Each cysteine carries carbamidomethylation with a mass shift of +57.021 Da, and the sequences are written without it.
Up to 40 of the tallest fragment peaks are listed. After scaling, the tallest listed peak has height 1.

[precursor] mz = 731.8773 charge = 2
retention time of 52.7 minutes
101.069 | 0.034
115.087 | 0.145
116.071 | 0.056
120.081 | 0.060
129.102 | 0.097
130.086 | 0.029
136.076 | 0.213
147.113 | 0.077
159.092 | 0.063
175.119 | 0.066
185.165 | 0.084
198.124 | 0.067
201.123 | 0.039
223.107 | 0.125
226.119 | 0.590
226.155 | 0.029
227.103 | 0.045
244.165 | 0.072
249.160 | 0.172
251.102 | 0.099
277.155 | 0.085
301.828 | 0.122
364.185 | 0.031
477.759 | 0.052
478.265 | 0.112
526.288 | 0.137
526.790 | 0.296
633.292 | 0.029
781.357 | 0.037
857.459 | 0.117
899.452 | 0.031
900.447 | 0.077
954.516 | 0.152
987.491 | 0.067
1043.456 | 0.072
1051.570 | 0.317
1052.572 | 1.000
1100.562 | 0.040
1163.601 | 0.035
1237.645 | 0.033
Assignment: DAPQPPPLQGTWR
Conf.: strong
Elemental formula: C66H99N19O19; Theoretical neutral mass: 1461.7365 Da; Error: +2.4 ppm; Intensity explained: 19%; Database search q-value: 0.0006; Neutral mass: 1461.740 Da; Residues the ladder does not order: D1-Q4, P7-W12
Fragment ions: 175.119 -> y1; 857.459 -> y7; 954.516 -> y8; 477.759 -> y8^2; 1051.570 -> y9; 526.288 -> y9^2; 101.069 -> imm. Q; 159.092 -> imm. W

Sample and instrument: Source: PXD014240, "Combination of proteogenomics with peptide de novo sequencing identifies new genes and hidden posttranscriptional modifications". The sample comes from Sordaria macrospora. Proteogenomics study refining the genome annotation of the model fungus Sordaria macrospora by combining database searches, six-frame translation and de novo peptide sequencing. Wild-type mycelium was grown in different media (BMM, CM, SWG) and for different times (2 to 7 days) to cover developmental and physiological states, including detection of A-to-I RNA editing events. Recorded for this sample: strain: R19027 (wild type); genotype: wild type; genome: PRJNA391581; material: mycelium; time: 7 days; medium: BMM liquid medium; method: trypsin digestion, pH 8. Cleaved with trypsin.